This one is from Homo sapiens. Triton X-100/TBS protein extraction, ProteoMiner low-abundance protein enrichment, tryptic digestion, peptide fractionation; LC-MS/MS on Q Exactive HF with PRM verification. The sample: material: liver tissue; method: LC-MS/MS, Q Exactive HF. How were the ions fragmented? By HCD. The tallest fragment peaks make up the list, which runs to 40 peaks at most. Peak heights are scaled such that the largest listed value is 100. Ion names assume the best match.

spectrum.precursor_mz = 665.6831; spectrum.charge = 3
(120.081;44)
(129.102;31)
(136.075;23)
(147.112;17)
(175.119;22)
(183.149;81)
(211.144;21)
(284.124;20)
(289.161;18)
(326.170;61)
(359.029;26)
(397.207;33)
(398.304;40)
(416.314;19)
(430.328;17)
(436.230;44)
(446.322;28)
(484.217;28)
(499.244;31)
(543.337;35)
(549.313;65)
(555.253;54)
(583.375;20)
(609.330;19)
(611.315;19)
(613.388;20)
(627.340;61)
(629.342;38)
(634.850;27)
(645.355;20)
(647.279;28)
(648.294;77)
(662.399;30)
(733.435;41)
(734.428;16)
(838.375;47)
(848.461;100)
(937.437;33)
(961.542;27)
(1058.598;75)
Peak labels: 175.119: y1 +R | 289.161: y3 +GG | 436.230: y4 +F | 549.313: y5 +I | 662.399: y6 +I | 733.435: y7 +A | 848.461: y8 +D | 961.542: y9 +I | 1058.598: y10 +P | 484.217: b4 | 555.253: b5 +A | 838.375: b8 +PEG | 937.437: b9 +V | 183.149: internal-PI-CO | 211.144: internal-PI | 284.124: internal-PEG | 326.170: internal-PID | 397.207: internal-PIDA | 120.081: immonium F
Possible sequences:
- PAWEAPEGVPIDAIIFGGR | secure
PTMs: none; Chemical formula: C93H139N23O26; Theoretical neutral mass: 1994.0262 Da; Matched intensity: 58%; Backbone bonds with an ion: 12 of 18; Protein match: Phosphoenolpyruvate carboxykinase [GTP], mitochondrial (PCK2, Q16822); Species: Homo sapiens; Residues whose order the peaks leave open: P1-E4, P6-G8